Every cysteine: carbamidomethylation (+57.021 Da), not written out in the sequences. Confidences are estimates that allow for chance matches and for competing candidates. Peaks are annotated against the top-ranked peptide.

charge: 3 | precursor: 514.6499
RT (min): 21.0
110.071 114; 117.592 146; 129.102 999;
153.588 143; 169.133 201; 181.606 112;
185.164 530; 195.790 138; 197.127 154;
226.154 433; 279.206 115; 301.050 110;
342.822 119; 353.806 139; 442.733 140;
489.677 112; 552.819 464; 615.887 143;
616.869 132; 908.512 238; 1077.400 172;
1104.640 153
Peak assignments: 908.512 (y9), 1104.640 (y11 +PV), 552.819 (y11^2), 616.869 (y12^2 +K), 129.102 (y1-H2O), 185.164 (a2)
Possible sequences:
* IVPKPVEAPKPAPAK (low)
Neutral mass: 1540.928 Da

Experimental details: This one is from Nitrospira moscoviensis. Recorded for this sample: run type: fraction series; strain: M-1; genome: NZ_CP011801.1; material: cells; medium: NOB mineral salts medium with nitrite; setting: membrane bioreactor, steady state; extract: soluble protein fraction, high pH reversed-phase fractionated; fraction: high pH fraction 5. The peptides result from digestion with trypsin. Instrument of acquisition: Q Exactive.